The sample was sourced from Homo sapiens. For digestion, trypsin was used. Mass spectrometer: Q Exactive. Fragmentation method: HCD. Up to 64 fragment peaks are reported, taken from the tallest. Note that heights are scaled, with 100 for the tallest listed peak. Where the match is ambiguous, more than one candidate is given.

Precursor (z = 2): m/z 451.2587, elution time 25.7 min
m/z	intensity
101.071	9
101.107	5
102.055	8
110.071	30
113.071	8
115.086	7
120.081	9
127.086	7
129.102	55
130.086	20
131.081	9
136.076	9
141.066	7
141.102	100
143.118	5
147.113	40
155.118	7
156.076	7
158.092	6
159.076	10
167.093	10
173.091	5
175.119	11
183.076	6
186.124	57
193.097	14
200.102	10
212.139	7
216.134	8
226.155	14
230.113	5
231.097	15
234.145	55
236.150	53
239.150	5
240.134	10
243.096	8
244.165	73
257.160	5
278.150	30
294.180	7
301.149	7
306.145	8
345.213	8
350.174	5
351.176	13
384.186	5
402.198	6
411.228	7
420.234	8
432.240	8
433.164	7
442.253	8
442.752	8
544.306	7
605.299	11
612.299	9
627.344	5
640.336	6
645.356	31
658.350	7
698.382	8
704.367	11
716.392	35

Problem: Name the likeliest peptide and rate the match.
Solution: (+57.02)-KATGAATPK
Assignment confidence: fairly confident

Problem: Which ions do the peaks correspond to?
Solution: [(101.11, "K immonium"), (129.10, "y1-H2O"), (130.09, "y1-NH3"), (147.11, "y1"), (186.12, "b1"), (200.10, "int. GAA"), (226.16, "y2-H2O"), (230.11, "int. ATG"), (239.15, "b2-H2O"), (240.13, "b2-NH3"), (244.17, "y2"), (257.16, "b2"), (301.15, "int. ATGA"), (345.21, "y3"), (442.25, "parent-H2O^2"), (442.75, "parent-H2O^2 iso1"), (544.31, "y6"), (627.34, "y7-H2O"), (640.34, "b7-H2O"), (645.36, "y7"), (658.35, "b7"), (698.38, "y8-H2O"), (716.39, "y8")]